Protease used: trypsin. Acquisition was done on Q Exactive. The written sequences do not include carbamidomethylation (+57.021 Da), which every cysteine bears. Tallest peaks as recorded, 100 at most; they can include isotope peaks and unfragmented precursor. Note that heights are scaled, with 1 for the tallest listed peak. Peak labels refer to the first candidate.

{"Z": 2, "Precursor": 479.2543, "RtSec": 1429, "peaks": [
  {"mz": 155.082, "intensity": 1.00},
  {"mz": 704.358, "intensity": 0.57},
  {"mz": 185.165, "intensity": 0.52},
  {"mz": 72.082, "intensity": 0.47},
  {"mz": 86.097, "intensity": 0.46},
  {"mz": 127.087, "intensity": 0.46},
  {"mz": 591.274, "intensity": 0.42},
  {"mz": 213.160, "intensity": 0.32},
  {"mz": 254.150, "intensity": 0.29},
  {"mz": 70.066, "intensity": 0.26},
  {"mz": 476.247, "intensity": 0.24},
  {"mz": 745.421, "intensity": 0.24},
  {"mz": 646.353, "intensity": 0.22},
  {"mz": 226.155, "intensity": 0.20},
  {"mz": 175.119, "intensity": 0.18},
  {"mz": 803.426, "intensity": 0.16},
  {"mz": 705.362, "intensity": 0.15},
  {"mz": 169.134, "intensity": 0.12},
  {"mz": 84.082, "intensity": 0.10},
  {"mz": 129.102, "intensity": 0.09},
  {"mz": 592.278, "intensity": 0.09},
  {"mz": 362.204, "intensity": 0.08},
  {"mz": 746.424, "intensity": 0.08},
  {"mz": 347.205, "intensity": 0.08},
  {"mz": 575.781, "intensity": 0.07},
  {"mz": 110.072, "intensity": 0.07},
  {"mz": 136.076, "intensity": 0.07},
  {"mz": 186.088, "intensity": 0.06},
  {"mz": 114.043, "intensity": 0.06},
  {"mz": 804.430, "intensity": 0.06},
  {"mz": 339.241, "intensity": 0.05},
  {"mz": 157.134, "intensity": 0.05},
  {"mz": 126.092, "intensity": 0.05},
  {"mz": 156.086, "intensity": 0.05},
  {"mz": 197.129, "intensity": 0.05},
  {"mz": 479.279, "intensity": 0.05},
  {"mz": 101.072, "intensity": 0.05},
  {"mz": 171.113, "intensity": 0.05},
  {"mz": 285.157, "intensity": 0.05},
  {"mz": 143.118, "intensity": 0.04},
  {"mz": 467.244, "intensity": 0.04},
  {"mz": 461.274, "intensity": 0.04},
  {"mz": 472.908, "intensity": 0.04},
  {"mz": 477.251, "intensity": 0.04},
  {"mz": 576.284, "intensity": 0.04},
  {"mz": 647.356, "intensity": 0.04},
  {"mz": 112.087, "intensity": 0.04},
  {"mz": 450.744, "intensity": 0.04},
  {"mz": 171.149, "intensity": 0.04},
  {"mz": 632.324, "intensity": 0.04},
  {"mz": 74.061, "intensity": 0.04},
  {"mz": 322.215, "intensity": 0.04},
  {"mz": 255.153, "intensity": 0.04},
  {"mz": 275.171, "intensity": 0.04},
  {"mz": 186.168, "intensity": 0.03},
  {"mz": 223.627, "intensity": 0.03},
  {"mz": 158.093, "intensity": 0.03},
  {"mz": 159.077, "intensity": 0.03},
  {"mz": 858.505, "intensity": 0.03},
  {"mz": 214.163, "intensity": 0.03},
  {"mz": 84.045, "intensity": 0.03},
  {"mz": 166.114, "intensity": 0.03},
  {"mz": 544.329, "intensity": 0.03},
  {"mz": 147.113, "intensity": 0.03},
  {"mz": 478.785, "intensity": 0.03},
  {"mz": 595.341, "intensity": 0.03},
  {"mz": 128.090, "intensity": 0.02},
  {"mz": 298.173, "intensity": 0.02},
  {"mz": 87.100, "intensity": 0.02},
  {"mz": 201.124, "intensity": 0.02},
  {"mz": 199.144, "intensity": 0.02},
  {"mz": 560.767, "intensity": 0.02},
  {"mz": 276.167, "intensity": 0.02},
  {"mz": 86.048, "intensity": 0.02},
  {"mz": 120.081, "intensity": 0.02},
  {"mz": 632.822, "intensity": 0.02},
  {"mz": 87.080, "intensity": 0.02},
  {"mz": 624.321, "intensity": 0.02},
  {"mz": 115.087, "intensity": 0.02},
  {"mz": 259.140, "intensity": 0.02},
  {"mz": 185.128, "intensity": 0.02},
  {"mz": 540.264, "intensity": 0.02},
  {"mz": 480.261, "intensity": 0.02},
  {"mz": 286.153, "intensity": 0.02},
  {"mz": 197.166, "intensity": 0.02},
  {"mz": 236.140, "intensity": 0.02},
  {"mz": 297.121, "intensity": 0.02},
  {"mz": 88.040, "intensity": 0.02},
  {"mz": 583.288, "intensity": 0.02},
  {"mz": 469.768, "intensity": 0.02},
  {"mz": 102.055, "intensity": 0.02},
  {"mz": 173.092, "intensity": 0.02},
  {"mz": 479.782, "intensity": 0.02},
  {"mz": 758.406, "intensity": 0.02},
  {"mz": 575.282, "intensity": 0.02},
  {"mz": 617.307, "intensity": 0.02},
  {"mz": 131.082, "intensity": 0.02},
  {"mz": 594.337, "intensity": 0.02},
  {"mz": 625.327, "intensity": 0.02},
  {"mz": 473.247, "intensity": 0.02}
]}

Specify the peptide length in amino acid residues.
A total of 9 residues.

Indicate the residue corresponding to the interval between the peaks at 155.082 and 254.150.
The step is 99.068; valine (V) has residue mass 99.068 and matches it.

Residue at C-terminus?
Residue: arginine (R).

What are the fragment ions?
175.119 = y1 +R, 276.167 = y2 +T, 347.205 = y3 +A, 476.247 = y4 +E, 591.274 = y5 +D, 704.358 = y6 +L, 803.426 = y7 +V, 450.744 = y8++ +P, 155.082 = b2 +GP, 254.150 = b3 +V, 158.093 = y1-NH3, 259.140 = y2-NH3, 236.140 = b3-H2O, 127.087 = a2, 226.155 = a3, 169.134 = internal PV-CO, 173.092 = internal AT, 197.129 = internal PV, 70.066 = imm. P, 72.082 = imm. V, 74.061 = imm. T, 84.045 = imm. E-H2O, 86.097 = imm. L/I, 88.040 = imm. D, 102.055 = imm. E, 112.087 = imm. R-NH3, 87.100 = imm. L/I M+1, 128.090 = a2 M+1, 156.086 = b2 M+1, 255.153 = b3 M+1, 477.251 = y4 M+1, 592.278 = y5 M+1, 705.362 = y6 M+1, 804.430 = y7 M+1

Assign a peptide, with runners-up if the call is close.
GPVLDEATR
Reliability: 0.99
Probable second peptide in the scan: VLVGQVSGAK (2+, m/z 479.29): 147.113 = y1, 213.160 = b2, 275.171 = y3, 362.204 = y4, 461.274 = y5, 646.353 = y7, 745.421 = y8, 858.505 = y9